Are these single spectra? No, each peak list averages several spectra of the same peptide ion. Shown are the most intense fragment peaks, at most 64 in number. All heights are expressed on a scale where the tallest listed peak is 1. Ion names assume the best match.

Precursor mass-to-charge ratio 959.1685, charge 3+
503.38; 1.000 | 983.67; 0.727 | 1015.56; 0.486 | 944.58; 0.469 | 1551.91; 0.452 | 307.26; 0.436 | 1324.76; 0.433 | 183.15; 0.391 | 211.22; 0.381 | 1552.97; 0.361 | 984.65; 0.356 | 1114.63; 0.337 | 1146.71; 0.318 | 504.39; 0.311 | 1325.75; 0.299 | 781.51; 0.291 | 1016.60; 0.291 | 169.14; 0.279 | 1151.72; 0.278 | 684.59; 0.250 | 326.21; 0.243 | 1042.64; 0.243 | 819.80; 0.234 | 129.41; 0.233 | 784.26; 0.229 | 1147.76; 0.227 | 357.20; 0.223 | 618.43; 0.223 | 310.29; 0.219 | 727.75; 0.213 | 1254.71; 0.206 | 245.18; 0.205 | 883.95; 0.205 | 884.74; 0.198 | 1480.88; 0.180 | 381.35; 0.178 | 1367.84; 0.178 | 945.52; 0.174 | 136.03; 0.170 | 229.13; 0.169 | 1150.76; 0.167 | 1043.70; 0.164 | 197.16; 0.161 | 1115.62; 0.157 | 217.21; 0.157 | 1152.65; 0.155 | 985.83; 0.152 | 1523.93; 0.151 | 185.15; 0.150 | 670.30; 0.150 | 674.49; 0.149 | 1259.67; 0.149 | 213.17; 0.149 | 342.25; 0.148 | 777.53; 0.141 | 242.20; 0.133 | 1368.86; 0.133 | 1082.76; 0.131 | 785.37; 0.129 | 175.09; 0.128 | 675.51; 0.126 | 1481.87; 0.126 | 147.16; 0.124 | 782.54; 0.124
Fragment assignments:
y4 503.38
y8 1015.56
y7 944.58
b14 1551.91
y2 307.26
y11 1324.76
b2-H2O 211.22
b14 isotope 1552.97
y9 1114.63
y4 isotope 504.39
y11 isotope 1325.75
y6 781.51
y8 isotope 1016.60
b12²⁺ 684.59
b9 1042.64
y5 618.43
b11 1254.71
b13 1480.88
b12 1367.84
y7 isotope 945.52
imm Y 136.03
b2 229.13
b9 isotope 1043.70
y9 isotope 1115.62
b3 342.25
b12 isotope 1368.86
b13 isotope 1481.87
y1 147.16
y6 isotope 782.54
Possible peptides: {"LDLQSDTLRPDLIAPLVAYYDPVC(+57.02)K": "near certain, 99%"}
Mods: carbamidomethylation on C24; Chemical formula: C130H207N31O40S; Cleavages seen: 15 of 24

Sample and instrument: Organism(s): Zea mays. Tandem mass spectra were obtained by HCD. MS2 resolution: low (0.5 m/z tolerance).